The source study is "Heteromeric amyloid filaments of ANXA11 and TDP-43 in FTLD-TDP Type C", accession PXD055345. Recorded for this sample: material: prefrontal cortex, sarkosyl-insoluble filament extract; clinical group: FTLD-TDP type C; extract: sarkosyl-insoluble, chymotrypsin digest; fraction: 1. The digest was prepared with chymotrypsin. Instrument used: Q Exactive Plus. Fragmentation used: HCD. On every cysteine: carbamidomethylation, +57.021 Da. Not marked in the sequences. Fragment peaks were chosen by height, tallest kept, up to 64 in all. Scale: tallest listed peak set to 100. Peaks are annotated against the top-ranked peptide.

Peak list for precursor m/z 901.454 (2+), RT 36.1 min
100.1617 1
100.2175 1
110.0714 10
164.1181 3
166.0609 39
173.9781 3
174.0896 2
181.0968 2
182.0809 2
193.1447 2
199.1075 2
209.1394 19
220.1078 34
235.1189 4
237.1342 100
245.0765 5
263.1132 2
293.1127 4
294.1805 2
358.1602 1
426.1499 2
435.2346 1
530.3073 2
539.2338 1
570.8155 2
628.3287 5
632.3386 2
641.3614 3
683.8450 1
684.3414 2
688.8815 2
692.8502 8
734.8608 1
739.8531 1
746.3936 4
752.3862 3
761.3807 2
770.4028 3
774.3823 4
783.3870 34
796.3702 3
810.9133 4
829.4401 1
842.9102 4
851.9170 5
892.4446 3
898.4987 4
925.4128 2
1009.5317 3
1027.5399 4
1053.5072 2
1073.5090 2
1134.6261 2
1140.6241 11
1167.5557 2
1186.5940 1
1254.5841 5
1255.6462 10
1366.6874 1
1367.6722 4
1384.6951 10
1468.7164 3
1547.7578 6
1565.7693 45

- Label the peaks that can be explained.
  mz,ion
182.0809,y1
426.1499,y3
539.2338,y4
796.3702,y6
925.4128,y7
1053.5072,y8
1167.5557,y9
1254.5841,y10
1367.6722,y11
684.3414,y11²⁺
1468.7164,y12
734.8608,y12²⁺
1565.7693,y13
783.3870,y13²⁺
851.9170,y14²⁺
237.1342,b2
435.2346,b4
1134.6261,b10
632.3386,b11²⁺
688.8815,b12²⁺
746.3936,b13²⁺
810.9133,b14²⁺
293.1127,y2-H2O
1547.7578,y13-H2O
774.3823,y13-H2O²⁺
842.9102,y14-H2O²⁺
530.3073,b5-H2O
209.1394,a2
892.4446,parent-H2O²⁺
181.0968,int PT-H2O
199.1075,int PT
235.1189,int HP
245.0765,int DE
358.1602,int EID
641.3614,int PTLSNK
110.0714,immonium H

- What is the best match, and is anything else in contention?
  VHPTLSNKEKEIDEY
Assignment confidence: 0.99
Other contenders: n/a

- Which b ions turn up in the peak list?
  b2, b4, b10, b11, b12, b13 and b14.

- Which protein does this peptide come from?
  Receptor expression-enhancing protein 2 (REEP2, Q9BRK0), residues 92 to 106.